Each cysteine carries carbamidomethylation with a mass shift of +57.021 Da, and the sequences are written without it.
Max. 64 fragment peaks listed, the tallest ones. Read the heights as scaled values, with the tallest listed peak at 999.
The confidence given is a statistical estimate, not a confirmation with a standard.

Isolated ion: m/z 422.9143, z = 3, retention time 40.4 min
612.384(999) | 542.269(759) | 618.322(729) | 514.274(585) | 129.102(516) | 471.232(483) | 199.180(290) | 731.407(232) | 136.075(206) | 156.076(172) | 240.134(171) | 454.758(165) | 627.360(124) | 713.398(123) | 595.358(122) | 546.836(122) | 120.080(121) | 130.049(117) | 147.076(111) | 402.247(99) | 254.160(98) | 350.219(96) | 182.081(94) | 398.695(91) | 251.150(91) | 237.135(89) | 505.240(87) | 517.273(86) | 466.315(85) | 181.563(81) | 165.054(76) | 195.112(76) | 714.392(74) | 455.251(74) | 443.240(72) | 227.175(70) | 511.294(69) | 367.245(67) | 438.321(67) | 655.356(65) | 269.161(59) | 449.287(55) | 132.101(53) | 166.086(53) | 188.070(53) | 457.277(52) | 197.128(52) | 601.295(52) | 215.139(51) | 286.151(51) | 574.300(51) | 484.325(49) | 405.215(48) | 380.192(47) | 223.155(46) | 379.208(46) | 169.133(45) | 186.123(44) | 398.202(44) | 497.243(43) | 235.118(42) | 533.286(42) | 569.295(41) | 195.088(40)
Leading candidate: REQGAIPRLVQ
Reliability: confident, 99%
Modified residues: none
Calculated mass: 1265.7204 Da
Precursor error: +0.5 ppm
Cleavages seen: 7 of 10
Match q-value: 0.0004
From protein: Catenin beta-1 (CTNNB1, P35222)
Precursor neutral mass: 1265.721 Da
Peptide ends: one end was not made by the enzyme
Residues the ladder does not order: R1-E2, Q3-G4, P7-R8
Annotation:
612.384(999) (y5) | 542.269(759) (b5) | 618.322(729) (unknown) | 514.274(585) (a5) | 129.102(516) (unknown) | 471.232(483) (b4) | 199.180(290) (unknown) | 731.407(232) (unknown) | 136.075(206) (unknown) | 156.076(172) (unknown) | 240.134(171) (unknown) | 454.758(165) (b8^2+) | 627.360(124) (a6) | 713.398(123) (unknown) | 595.358(122) (y5-NH3) | 546.836(122) (unknown) | 120.080(121) (unknown) | 130.049(117) (y1-NH3) | 147.076(111) (y1) | 402.247(99) (unknown) | 254.160(98) (unknown) | 350.219(96) (unknown) | 182.081(94) (unknown) | 398.695(91) (unknown) | 251.150(91) (unknown) | 237.135(89) (unknown) | 505.240(87) (unknown) | 517.273(86) (unknown) | 466.315(85) (int PRLV) | 181.563(81) (unknown) | 165.054(76) (unknown) | 195.112(76) (unknown) | 714.392(74) (unknown) | 455.251(74) (unknown) | 443.240(72) (a4) | 227.175(70) (unknown) | 511.294(69) (b9^2+) | 367.245(67) (int IPR) | 438.321(67) (unknown) | 655.356(65) (b6) | 269.161(59) (unknown) | 449.287(55) (unknown) | 132.101(53) (unknown) | 166.086(53) (unknown) | 188.070(53) (unknown) | 457.277(52) (unknown) | 197.128(52) (unknown) | 601.295(52) (unknown) | 215.139(51) (unknown) | 286.151(51) (b2) | 574.300(51) (unknown) | 484.325(49) (unknown) | 405.215(48) (unknown) | 380.192(47) (unknown) | 223.155(46) (unknown) | 379.208(46) (unknown) | 169.133(45) (unknown) | 186.123(44) (unknown) | 398.202(44) (unknown) | 497.243(43) (unknown) | 235.118(42) (unknown) | 533.286(42) (unknown) | 569.295(41) (unknown) | 195.088(40) (unknown)

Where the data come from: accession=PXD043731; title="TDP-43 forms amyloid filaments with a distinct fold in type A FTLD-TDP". The sample derives from Homo sapiens. Digestion enzyme: chymotrypsin. The spectra come from Orbitrap Eclipse, and fragmentation was by HCD.